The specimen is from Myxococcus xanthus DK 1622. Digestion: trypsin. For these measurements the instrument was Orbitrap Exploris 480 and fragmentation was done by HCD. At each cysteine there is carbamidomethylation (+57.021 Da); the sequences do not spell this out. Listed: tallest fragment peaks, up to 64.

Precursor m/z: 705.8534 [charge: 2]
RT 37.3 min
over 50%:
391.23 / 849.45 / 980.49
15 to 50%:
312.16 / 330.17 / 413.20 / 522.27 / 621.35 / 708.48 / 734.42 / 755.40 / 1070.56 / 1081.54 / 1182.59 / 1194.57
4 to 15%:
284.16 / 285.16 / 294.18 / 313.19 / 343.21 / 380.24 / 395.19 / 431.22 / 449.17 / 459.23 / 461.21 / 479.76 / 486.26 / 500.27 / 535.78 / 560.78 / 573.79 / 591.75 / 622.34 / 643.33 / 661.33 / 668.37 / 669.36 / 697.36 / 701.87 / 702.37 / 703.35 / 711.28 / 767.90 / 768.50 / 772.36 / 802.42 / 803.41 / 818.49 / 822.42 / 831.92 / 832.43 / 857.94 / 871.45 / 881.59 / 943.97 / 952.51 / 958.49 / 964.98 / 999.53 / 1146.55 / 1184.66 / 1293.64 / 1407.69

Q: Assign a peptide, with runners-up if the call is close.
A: DLTTMDIVMPFK
Confidence: 99%

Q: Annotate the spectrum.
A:
m/z 294.18: y(2) +FK
m/z 391.23: y(3) +P
m/z 522.27: y(4) +M
m/z 621.35: y(5) +V
m/z 734.42: y(6) +I
m/z 849.45: y(7) +D
m/z 980.49: y(8) +M
m/z 1081.54: y(9) +T
m/z 1182.59: y(10) +T
m/z 330.17: b(3) +DLT
m/z 431.22: b(4) +T
m/z 832.43: y(7)-NH3
m/z 312.16: b(3)-H2O
m/z 413.20: b(4)-H2O
m/z 772.36: b(7)-H2O
m/z 449.17: internal-TTMD
m/z 459.23: internal-MDIV
m/z 461.21: internal-TMDI

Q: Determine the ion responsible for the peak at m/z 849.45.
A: The m/z 849.45 peak is y(7), meaning the last 7 residues (DIVMPFK), charge 1+.

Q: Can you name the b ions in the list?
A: b3 and b4.

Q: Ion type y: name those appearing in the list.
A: y2, y3, y4, y5, y6, y7, y8, y9 and y10.

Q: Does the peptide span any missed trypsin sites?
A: No site was missed.